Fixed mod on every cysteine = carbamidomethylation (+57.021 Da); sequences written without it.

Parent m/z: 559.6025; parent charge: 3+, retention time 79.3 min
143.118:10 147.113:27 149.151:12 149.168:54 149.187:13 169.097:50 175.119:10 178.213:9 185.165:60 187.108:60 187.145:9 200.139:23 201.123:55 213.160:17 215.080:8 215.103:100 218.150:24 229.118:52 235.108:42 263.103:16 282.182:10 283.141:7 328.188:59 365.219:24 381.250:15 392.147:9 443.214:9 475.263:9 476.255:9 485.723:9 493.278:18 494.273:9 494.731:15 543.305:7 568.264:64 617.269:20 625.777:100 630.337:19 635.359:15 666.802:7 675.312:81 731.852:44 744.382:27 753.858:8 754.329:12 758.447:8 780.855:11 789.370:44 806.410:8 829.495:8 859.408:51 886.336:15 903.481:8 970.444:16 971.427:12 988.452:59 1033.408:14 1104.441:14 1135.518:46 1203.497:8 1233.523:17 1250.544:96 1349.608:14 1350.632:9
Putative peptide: VDLVDFEDNHQFAK (confidence 99%)
Modifications: none
Monoisotopic mass: 1675.7842 Da
Mass error: +0.9 ppm
Share of listed intensity explained: 79%
Protein: Ficolin 2 (LOC100427524, A0A5F8AQE9)
Protein positions: 217-230
Taxon: Macaca mulatta
Neutral mass: 1675.786 Da
Order taken from the database: none
Fragment matches: b_2 = 215.10 | y_10(2+) = 625.78 | y_10 = 1250.54 | y_11(2+) = 675.31 | y_9(2+) = 568.26 | a_2 = 187.11 | internal LV-CO = 185.17 | y_8 = 988.45 | b_3 = 328.19 | y_2-NH3 = 201.12 | internal DL = 229.12 | y_7 = 859.41 | y_9 = 1135.52 | y_12(2+) = 731.85 | y_13(2+) = 789.37 | internal DF-CO = 235.11 | y_1 = 147.11 | y_6 = 744.38 | y_3 = 365.22 | y_2 = 218.15 | y_2-H2O = 200.14 | y_10-NH3(2+) = 617.27 | y_5 = 630.34 | y_4 = 493.28 | internal LV = 213.16 | y_10-NH3 = 1233.52 | y_8-H2O = 970.44 | internal DF = 263.10 | y_8(2+) = 494.73 | y_11 = 1349.61 | y_8-NH3 = 971.43 | y_13-NH3(2+) = 780.86 | internal DFE = 392.15 | y_4-NH3 = 476.26 | internal DLVD = 443.21 | y_8-H2O(2+) = 485.72 | y_11-NH3(2+) = 666.80

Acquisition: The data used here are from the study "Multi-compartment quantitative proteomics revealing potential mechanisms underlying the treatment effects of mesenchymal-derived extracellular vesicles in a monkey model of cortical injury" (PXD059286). Species sampled: Macaca mulatta. The sample: material: depleted plasma; health: cortical injury of primary motor cortex; time: 14 days after injury (before second infusion). Peptides were generated by digestion with trypsin. Note that the data were acquired on Orbitrap Fusion Lumos with HCD fragmentation.